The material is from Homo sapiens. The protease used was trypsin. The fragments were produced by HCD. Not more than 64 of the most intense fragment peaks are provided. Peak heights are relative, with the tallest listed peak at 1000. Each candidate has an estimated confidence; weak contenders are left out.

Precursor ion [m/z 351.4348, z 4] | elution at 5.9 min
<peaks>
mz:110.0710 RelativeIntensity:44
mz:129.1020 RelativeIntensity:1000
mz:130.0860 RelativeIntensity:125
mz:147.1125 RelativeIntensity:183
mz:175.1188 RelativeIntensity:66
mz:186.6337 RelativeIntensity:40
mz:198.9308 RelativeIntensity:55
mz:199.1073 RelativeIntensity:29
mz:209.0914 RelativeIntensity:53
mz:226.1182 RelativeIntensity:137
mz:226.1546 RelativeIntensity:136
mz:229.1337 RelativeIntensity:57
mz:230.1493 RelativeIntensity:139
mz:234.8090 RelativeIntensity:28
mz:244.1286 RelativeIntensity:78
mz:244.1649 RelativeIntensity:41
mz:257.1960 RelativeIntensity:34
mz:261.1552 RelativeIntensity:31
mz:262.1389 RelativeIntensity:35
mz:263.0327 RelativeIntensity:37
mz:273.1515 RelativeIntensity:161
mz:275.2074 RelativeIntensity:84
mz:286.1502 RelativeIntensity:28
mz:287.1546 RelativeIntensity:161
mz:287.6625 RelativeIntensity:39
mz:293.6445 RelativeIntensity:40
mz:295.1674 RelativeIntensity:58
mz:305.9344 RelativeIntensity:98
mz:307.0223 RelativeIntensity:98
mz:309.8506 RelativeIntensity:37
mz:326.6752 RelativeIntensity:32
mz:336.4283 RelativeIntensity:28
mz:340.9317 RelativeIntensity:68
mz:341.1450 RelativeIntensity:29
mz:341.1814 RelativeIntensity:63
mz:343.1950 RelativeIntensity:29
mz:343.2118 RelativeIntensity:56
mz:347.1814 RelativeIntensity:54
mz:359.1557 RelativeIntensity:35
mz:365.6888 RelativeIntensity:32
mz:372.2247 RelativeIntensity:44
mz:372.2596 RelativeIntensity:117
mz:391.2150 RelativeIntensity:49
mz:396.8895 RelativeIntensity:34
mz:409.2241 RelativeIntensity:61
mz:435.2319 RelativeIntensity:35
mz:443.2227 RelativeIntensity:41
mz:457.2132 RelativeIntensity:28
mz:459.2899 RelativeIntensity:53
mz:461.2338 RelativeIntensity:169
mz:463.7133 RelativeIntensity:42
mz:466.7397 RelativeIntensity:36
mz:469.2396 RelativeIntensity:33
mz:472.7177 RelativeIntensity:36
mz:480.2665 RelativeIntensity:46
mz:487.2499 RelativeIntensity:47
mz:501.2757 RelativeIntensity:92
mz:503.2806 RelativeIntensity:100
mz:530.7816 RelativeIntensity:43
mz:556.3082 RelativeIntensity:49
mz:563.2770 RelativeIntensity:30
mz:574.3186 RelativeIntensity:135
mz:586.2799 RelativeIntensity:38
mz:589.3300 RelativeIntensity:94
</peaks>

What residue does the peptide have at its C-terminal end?
Lysine, symbol K.

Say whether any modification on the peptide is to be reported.
Yes. On the peptide: acetylation on the N-terminus.

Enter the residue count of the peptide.
It contains 12 residues.

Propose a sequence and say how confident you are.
{"[Acetyl]-GDKKDDKDSPKK": "secure, 99%"}

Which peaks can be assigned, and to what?
147.1125 y1, 275.2074 y2, 372.2596 y3, 186.6337 y3(2+), 459.2899 y4, 230.1493 y4(2+), 574.3186 y5, 287.6625 y5(2+), 234.8090 y6(3+), 409.2241 y7(2+), 273.1515 y7(3+), 466.7397 y8(2+), 530.7816 y9(2+), 396.8895 y10(3+), 435.2319 y11(3+), 326.6752 y11(4+), 586.2799 b5, 293.6445 b5(2+), 472.7177 b8(2+), 129.1020 y1-H2O, 130.0860 y1-NH3, 257.1960 y2-H2O, 556.3082 y5-H2O, 343.1950 y6-NH3(2+), 463.7133 b8-H2O(2+), 347.1814 precursor-NH3(4+), 359.1557 int KDD, 372.2247 int DKK, 487.2499 int DKKD